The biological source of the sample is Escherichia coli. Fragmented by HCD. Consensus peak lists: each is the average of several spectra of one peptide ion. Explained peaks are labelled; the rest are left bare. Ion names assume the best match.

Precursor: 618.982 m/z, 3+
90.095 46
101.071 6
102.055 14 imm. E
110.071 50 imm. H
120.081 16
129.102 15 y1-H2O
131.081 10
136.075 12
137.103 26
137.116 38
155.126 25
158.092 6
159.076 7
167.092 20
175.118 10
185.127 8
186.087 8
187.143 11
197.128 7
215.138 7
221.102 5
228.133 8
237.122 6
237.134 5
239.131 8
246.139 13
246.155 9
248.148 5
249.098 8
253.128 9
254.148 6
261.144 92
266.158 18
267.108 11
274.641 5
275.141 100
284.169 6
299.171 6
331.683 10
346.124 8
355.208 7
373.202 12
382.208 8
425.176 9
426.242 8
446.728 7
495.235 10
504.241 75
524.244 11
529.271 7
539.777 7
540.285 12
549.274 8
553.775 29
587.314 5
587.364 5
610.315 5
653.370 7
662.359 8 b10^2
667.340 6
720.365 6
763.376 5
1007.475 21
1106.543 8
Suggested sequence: SR(+57.02)TH(+57.02)LTE(+57.02)DVINAAEK, unlikely, 20% or SR(+57.02)TH(+57.02)LTED(+57.02)VINAAEK, unlikely, 20% or SR(+57.02)TH(+57.02)LTEDVINAAE(+57.02)K, unlikely, 10% or SR(+57.02)THLTE(+57.02)D(+57.02)VINAAEK, unlikely, 5% or something unlisted, possible, 45%
The fragments leave the site open.